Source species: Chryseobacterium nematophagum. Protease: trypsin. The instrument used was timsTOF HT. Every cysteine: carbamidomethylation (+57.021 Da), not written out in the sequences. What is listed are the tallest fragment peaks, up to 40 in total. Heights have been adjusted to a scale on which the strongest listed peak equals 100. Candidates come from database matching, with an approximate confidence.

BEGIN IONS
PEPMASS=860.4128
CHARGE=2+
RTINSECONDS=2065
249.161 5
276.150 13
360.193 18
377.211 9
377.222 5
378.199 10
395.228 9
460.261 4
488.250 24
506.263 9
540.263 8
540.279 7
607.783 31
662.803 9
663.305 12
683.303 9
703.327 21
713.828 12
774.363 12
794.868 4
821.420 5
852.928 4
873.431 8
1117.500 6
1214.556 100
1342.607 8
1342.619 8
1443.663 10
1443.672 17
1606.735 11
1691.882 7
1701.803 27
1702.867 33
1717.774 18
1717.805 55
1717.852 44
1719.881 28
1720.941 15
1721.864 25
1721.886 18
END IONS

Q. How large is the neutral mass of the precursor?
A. Mass (neutral) 1718.811 Da, computed as (m/z − 1.00728) × 2.

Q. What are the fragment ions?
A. {"540.26": "y4", "703.33": "y5 +Y", "774.36": "y6 +A", "873.43": "y7 +V", "1117.50": "y9 +ED", "1214.56": "y10 +P", "607.78": "y10 2+", "1342.62": "y11 +Q", "1443.66": "y12 +T", "1606.74": "y13 +Y", "378.20": "b3 +LYT", "506.26": "b4 +Q", "662.80": "y11-H2O 2+", "663.31": "y11-NH3 2+", "713.83": "y12-NH3 2+", "794.87": "y13-H2O 2+", "360.19": "b3-H2O", "488.25": "b4-H2O", "249.16": "a2"}

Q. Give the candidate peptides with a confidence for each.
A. {"LYTQPEDVAYTYEK": "very strong, 99%"}

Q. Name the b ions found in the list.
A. b3 and b4.

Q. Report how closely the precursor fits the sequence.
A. The expected m/z is 860.4092, making the error +4.1 ppm.

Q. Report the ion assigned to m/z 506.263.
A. For m/z 506.263, the assignment is b4: the first 4 residues (LYTQ), charge 1+.